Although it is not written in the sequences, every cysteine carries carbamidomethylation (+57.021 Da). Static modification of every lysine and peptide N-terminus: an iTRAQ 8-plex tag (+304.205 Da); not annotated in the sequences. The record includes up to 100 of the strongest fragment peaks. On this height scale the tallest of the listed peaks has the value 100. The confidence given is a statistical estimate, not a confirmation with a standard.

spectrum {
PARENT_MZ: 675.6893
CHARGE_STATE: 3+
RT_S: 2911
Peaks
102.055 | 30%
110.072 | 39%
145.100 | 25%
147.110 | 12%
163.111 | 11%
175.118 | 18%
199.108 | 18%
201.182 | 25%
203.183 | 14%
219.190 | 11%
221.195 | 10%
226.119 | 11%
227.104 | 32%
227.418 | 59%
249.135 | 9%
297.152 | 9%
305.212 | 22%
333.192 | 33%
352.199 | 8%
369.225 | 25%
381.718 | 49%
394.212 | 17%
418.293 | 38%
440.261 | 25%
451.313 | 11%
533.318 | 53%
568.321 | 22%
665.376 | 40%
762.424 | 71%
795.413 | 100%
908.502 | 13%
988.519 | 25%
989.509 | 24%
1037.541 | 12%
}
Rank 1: LDFDLEPEPPQAPPR (secure)
Modified residues: only the fixed ones | Formula: C85[13C]7H141N22[15N]O28 | Monoisotopic mass: 2024.0522 Da
Ion assignments:
795.413 b4
762.424 y7
533.318 b2
381.718 y7++
665.376 y6
418.293 b1
333.192 y6++
227.104 internal EP
102.055 immonium E
440.261 y4
988.519 y9
369.225 y3
568.321 y5
305.212 intact tag
199.108 internal EP-CO
175.118 y1
908.502 b5
1037.541 b6
226.119 internal PQ
297.152 internal PQA
352.199 y3-NH3

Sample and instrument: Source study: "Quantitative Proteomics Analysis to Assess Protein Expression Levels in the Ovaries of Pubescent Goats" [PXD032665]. The origin of the sample is Capra hircus. Recorded for this sample: strain: Anhui white goat; material: ovary; itraq mix: prepubertal and pubertal ovaries. The protease used was trypsin. Instrument of acquisition: Q Exactive HF.